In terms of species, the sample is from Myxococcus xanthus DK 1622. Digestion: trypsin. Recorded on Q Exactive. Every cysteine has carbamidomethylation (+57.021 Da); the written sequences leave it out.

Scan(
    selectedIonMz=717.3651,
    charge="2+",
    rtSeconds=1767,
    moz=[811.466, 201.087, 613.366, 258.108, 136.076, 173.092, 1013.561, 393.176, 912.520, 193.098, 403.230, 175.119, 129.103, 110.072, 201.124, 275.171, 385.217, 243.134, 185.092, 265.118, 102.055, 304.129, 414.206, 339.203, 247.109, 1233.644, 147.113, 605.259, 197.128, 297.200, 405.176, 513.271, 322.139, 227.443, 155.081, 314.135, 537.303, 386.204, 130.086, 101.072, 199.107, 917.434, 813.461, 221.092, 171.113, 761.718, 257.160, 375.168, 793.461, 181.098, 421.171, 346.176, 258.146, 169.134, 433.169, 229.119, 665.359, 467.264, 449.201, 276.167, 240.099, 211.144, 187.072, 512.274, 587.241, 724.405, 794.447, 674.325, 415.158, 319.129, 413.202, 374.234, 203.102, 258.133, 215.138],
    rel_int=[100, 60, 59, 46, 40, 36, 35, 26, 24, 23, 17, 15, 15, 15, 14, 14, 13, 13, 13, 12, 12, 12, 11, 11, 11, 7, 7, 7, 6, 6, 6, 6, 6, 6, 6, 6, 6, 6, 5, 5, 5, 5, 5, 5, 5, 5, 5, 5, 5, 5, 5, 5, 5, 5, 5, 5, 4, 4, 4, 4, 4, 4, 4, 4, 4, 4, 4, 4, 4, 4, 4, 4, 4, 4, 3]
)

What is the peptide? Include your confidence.
AEGYTTPTPIQQK, 0.99

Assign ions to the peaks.
m/z 101.072: imm(Q)
m/z 102.055: imm(E)
m/z 129.103: y1-H2O
m/z 130.086: y1-NH3
m/z 136.076: imm(Y)
m/z 147.113: y1
m/z 171.113: internal-TP-CO
m/z 173.092: a2
m/z 181.098: internal-TP-H2O
m/z 185.092: internal-TT-H2O
m/z 187.072: internal-EG
m/z 193.098: internal-GY-CO
m/z 199.107: internal-TP
m/z 201.087: b2
m/z 203.102: internal-TT
m/z 211.144: internal-PI
m/z 221.092: internal-GY
m/z 240.099: b3-H2O
m/z 247.109: internal-YT-H2O
m/z 257.160: y2-H2O
m/z 258.108: b3
m/z 258.146: y2-NH3
m/z 265.118: internal-YT
m/z 275.171: y2
m/z 304.129: internal-GYT-H2O
m/z 322.139: internal-GYT
m/z 339.203: internal-PIQ
m/z 385.217: y3-H2O
m/z 386.204: y3-NH3
m/z 393.176: a4
m/z 403.230: y3
m/z 421.171: b4
m/z 467.264: internal-PIQQ
m/z 537.303: internal-PTPIQ
m/z 605.259: b6-H2O
m/z 613.366: y5
m/z 665.359: internal-PTPIQQ
m/z 793.461: y7-H2O
m/z 794.447: y7-NH3
m/z 811.466: y7
m/z 912.520: y8
m/z 1013.561: y9
m/z 1233.644: y11

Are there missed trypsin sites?
Missed sites: 0.